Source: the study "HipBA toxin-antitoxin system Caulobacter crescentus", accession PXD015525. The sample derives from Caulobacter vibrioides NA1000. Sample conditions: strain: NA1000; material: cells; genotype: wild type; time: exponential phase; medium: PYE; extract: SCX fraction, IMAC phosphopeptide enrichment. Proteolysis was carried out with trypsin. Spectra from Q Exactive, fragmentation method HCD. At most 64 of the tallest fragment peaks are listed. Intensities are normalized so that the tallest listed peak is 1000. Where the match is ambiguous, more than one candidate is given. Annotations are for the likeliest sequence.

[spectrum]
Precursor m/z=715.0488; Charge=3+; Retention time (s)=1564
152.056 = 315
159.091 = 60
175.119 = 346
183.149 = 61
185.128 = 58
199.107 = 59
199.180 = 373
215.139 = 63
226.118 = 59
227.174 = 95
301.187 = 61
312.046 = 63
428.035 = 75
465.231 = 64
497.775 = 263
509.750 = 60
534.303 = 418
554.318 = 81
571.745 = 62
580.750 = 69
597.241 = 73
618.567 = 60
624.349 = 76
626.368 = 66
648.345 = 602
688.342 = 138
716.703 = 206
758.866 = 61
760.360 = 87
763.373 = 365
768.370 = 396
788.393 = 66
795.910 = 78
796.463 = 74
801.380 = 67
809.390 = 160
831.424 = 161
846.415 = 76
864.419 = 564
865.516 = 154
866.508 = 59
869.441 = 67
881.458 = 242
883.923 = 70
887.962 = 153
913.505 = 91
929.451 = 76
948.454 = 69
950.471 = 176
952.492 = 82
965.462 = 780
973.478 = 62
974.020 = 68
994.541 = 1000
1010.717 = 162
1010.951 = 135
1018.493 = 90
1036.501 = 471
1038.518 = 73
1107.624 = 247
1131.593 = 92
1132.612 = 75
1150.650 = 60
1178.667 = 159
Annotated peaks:
y1 +R 175.119
y4 +PYV 534.303
y5 +N 648.345
y6 +D 763.373
y7 +T 864.419
y8 +T 965.462
y9 +A 1036.501
b2 +II 227.174
b5 +WRG 626.368
b9 994.541
b9²⁺ 497.775
b10 +L 1107.624
b10²⁺ 554.318
b11 +A 1178.667
y7-H2O 846.415
y8-NH3 948.454
y9-H2O 1018.493
y9-H2O²⁺ 509.750
y10-H2O 1131.593
y17-NH3²⁺ 950.471
a2 199.180
int. LA 185.128
int. GPA 226.118
immonium W 159.091
Best hit: IIWRGPAAELATTDNPYVR, probability 0.99
Mods: none; Chemical formula: C97H151N27O28; Precursor error: +1.1 ppm; Source protein: Organic solvent resistance transport system ATP-binding protein (CCNA_03810, A0A0H3CG33); Species: Caulobacter vibrioides